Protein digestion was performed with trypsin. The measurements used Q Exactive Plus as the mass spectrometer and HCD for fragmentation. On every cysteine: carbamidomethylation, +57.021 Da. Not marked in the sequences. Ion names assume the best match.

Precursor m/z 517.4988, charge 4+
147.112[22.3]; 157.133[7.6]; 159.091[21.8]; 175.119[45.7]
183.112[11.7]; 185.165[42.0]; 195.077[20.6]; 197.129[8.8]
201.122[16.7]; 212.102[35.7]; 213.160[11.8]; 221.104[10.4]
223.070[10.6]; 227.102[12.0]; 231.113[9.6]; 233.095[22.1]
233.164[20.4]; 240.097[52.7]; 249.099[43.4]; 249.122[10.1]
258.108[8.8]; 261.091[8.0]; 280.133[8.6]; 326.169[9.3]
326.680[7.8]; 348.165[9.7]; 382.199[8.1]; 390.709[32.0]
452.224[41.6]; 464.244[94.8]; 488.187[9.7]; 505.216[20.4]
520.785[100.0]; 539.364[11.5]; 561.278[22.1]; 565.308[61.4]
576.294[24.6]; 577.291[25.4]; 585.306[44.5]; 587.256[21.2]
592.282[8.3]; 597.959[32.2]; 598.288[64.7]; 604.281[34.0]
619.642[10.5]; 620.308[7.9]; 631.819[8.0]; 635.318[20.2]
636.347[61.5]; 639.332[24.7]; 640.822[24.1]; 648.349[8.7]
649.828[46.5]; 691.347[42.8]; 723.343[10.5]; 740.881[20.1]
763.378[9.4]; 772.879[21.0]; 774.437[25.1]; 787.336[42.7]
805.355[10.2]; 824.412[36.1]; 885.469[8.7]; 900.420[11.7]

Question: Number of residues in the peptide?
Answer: Peptide length = 16 residues.

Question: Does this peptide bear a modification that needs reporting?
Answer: Yes, this peptide has oxidation on M6.

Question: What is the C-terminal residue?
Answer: R, arginine.

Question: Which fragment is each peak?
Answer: 175.119 (y1+), 326.680 (y5++), 390.709 (y6++), 464.244 (y7++), 520.785 (y8++), 585.306 (y9++), 649.828 (y10++), 723.343 (y11++), 772.879 (y12++), 561.278 (y13+++), 258.108 (b2+), 763.378 (y6-NH3+), 382.199 (y6-NH3++), 640.822 (y10-H2O++), 691.347 (y11-CH4SO++), 740.881 (y12-CH4SO++), 240.097 (b2-H2O+), 505.216 (b4-H2O+), 604.281 (b5-H2O+)

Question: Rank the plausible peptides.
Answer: EQQHVM(+15.99)EELFQSSFRR (high, 99%)

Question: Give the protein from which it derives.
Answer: DNA-dependent protein kinase catalytic subunit (PRKDC, P78527), residues 1769 to 1784.

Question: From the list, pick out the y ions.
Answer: y1, y5, y6, y7, y8, y9, y10, y11, y12 and y13.

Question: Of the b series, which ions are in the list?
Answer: b2.